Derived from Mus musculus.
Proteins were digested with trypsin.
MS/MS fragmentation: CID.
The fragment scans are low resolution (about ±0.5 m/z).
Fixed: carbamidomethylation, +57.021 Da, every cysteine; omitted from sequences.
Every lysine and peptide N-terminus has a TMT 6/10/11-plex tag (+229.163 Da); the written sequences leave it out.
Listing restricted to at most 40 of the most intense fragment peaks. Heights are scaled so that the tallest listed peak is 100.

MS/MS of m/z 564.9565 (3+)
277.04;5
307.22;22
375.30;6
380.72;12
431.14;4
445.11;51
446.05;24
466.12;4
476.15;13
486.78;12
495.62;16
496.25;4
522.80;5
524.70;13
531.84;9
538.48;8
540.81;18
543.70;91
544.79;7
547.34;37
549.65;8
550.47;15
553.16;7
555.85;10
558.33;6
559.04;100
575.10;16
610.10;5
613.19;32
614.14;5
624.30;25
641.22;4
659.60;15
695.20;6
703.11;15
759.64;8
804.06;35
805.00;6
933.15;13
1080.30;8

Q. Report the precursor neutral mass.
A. Taking the proton mass 1.00728 off the m/z and then multiplying by 3 gives 1691.848 Da.

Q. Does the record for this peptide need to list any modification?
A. No.

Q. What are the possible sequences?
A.
  FVHFETQEAAER (99%)

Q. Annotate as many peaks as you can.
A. 559.04 -> p-H2O 3+ | 445.11 -> b5 2+ | 804.06 -> y7 | 613.19 -> b3 | 624.30 -> b8 2+ | 446.05 -> y4 | 307.22 -> b3 2+ | 540.81 -> y9 2+ | 495.62 -> b6 2+ | 575.10 -> y5 | 703.11 -> y6 | 659.60 -> b9 2+ | 476.15 -> b2 | 933.15 -> y8 | 380.72 -> b4 2+ | 486.78 -> b6-H2O 2+ | 1080.30 -> y9 | 759.64 -> b11 2+ | 695.20 -> b10 2+ | 805.00 -> y7 M+1 | 614.14 -> b3 M+1

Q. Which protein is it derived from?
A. Polyadenylate-binding protein 1 (Pabpc1, P29341), residues 142 to 153.

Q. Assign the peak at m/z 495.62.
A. m/z 495.62 is assigned as b6 2+, that is, the first 6 residues (FVHFET), charge 2+.